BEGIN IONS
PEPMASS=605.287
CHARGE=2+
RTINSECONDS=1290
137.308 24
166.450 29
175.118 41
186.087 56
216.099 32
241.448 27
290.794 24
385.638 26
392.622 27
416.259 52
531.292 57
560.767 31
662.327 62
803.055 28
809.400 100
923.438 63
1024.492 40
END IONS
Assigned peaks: 175.118 = y1, 186.087 = b2, 216.099 = internal-NT, 416.259 = y3, 531.292 = y4, 560.767 = y9-H2O^2, 662.327 = y5, 809.400 = y6, 923.438 = y7, 1024.492 = y8
Best hit: ANTNFMDLQR (prob. 0.99)
Theoretical neutral mass: 1208.5608 Da
Cleavages seen: 7 of 9
Source protein: LemA family protein (CPZ25_016500, A0A4P9CB78)
Residues: 113-122
Order not fixed by the main ion series: A1-N2, L8-Q9

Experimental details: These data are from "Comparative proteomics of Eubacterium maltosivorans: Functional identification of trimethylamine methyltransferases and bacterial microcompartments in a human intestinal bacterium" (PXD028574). The biological material was derived from Eubacterium maltosivorans. Protease: trypsin. MS/MS on Orbitrap Exploris 480, fragmentation by HCD.